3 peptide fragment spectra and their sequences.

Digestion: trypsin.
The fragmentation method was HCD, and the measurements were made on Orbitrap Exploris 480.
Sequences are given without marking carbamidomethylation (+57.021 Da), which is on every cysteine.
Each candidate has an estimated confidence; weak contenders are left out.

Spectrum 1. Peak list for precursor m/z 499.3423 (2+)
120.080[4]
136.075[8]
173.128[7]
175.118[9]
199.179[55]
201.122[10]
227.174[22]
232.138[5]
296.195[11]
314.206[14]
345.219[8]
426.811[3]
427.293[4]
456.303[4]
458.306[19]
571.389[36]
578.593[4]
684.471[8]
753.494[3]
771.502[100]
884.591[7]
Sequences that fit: {"LLSILILGR": "99%"}
Modified residues: none
Calculated mass: 996.6696 Da
Precursor error: +0.5 ppm
Observed mass: 996.670 Da
Labelled peaks:
173.128  LS-CO internal
175.118  y1
199.179  a2
201.122  LS internal
227.174  b2
232.138  y2
296.195  b3-H2O
314.206  b3
345.219  y3
427.293  b4
458.306  y4
571.389  y5
684.471  y6
753.494  y7-H2O
771.502  y7
884.591  y8

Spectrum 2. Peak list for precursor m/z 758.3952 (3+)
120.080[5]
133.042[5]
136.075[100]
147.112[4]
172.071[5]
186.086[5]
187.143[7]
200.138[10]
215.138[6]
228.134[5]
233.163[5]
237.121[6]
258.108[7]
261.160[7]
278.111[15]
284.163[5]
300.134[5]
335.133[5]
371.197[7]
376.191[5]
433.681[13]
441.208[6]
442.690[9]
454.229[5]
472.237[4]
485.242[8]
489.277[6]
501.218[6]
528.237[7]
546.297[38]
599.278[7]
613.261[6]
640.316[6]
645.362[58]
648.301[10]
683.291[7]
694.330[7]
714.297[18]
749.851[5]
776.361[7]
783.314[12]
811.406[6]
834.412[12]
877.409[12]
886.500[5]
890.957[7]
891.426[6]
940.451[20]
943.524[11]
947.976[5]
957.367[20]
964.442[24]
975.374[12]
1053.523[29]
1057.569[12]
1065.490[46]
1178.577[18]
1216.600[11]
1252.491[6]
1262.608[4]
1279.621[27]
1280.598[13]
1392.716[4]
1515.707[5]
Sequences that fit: {"LFVEHGQEIYNGQIVGLNSR": "99%"}
Modified residues: none
Calculated mass: 2272.1600 Da
Precursor error: +1.6 ppm
Observed mass: 2272.164 Da
Labelled peaks:
120.080  Imm-F
136.075  Imm-Y
172.071  NG internal
186.086  GQ internal
200.138  LN-CO internal
228.134  LN internal
233.163  a2
258.108  QE internal
261.160  b2
278.111  YN internal
335.133  YNG internal
376.191  y3
489.277  b4
546.297  y5
645.362  y6
694.330  b12²⁺
749.851  b13-NH3²⁺
811.406  b7
886.500  y8
940.451  b8
943.524  y9
1053.523  b9
1057.569  y10
1216.600  b10
1515.707  b13

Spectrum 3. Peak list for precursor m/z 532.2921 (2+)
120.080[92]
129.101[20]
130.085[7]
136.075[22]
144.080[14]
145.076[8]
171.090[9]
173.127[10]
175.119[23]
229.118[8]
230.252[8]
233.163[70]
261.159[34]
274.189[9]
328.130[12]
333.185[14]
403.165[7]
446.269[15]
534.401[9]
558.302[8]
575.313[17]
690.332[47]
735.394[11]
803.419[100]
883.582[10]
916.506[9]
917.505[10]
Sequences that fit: {"FLLDELASR": "99%"}
Modified residues: none
Calculated mass: 1062.5710 Da
Precursor error: -1.2 ppm
Observed mass: 1062.570 Da
Labelled peaks:
120.080  Imm-F
175.119  y1
229.118  LD internal
233.163  a2
261.159  b2
333.185  y3
446.269  y4
575.313  y5
690.332  y6
803.419  y7
916.506  y8
917.505  y8 13C